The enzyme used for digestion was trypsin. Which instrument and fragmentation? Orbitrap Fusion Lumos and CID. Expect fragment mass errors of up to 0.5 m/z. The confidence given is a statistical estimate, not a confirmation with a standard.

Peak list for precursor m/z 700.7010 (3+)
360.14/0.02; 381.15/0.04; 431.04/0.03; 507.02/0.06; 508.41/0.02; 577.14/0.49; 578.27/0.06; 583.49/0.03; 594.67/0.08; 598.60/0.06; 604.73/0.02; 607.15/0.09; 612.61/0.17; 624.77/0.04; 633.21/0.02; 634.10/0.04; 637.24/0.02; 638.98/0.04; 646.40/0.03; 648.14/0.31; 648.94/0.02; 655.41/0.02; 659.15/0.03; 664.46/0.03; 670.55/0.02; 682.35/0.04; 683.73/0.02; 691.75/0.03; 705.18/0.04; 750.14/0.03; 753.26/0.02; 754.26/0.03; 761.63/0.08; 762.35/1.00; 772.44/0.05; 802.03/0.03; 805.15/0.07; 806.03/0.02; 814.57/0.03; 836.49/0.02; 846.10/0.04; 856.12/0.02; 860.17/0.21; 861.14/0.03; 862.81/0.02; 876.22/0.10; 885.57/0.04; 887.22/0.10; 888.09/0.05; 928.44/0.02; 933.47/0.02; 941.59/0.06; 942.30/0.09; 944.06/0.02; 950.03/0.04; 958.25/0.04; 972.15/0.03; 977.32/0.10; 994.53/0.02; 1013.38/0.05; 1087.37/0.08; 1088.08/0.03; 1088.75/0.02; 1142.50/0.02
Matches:
#1 RGGIAGFIDAEHALDPVYAK (99%)
Molecular formula: C95H146N26O28 | Intensity explained: 69% | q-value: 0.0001 | Precursor neutral mass: 2099.081 Da
Peak assignments: y3 381.15, y5 577.14, y5 13C 578.27, y11++ 607.15, b12++ 612.61, b13++ 648.14, b7 659.15, b15++ 762.35, y7 805.15, y7 13C 806.03, b17++ 860.17, y8 876.22, b9 887.22, b9 13C 888.09, b18++ 942.30, y18++ 944.06, b10 958.25, b19++ 977.32, y9 1013.38, b11 1087.37, y10 1142.50